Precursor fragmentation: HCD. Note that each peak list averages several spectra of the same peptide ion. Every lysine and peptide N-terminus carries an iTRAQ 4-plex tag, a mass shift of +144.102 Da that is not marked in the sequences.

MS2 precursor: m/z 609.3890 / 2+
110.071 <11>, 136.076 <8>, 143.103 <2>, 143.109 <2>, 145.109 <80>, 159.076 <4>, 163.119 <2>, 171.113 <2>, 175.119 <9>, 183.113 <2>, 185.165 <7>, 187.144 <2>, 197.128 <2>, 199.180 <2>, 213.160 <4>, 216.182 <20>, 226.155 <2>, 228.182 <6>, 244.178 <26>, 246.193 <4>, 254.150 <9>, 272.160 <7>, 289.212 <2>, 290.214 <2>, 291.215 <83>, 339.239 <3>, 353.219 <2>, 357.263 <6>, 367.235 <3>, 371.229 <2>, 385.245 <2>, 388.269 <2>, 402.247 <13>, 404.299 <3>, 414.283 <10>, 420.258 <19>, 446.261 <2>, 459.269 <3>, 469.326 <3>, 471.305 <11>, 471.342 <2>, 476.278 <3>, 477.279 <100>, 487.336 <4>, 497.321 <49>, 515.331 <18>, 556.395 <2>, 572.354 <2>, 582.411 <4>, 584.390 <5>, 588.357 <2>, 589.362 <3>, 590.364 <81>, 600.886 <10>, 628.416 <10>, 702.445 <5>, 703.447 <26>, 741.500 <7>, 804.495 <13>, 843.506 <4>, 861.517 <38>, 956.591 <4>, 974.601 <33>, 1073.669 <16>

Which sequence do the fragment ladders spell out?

Precursor neutral mass is 1216.763 Da (m/z 609.3890, charge state 2+).

y ladder as read from the C-terminus, with water plus a proton (19.018) as the base:
y1 291.215: +272.197 = K(+144.10)
y2 420.258: +129.043 = E
y3 477.279: +57.021 = G
y4 590.364: +113.085 = L/I
y5 703.447: +113.083 = L/I
y6 804.495: +101.048 = T
y7 861.517: +57.022 = G
y8 974.601: +113.084 = L/I
Taking the last y ion from MH+ leaves 243.17 = V with the terminal +144.10

For the b series, read from the N-terminus and start from a proton (1.007):
b1 244.178: +243.171 = V with the terminal +144.10
b2 357.263: +113.085 = L/I
b3 414.283: +57.020 = G
b4 515.331: +101.048 = T
b5 628.416: +113.085 = L/I
b6 741.500: +113.084 = L/I
Taking water and the last b ion from MH+ leaves 458.26 = tentatively K(+144.10) + W, order unknown

The spectrum is assigned to VLGTILGEK, calculated mass 1216.763 Da. The ladders do not distinguish L from I.

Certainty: 99%
Peak annotations:
291.22 y_1
420.26 y_2
477.28 y_3
590.36 y_4
703.45 y_5
804.50 y_6
861.52 y_7
974.60 y_8
244.18 b_1
357.26 b_2
414.28 b_3
515.33 b_4
628.42 b_5
741.50 b_6
402.25 y_2-H2O
459.27 y_3-H2O
572.35 y_4-H2O
843.51 y_7-H2O
956.59 y_8-H2O
497.32 b_4-H2O
216.18 a_1
487.34 a_4
159.08 int(GT)
171.11 int(LG)
254.15 int(LGT-H2O)
272.16 int(LGT)
385.25 int(LGTI)
145.11 intact tag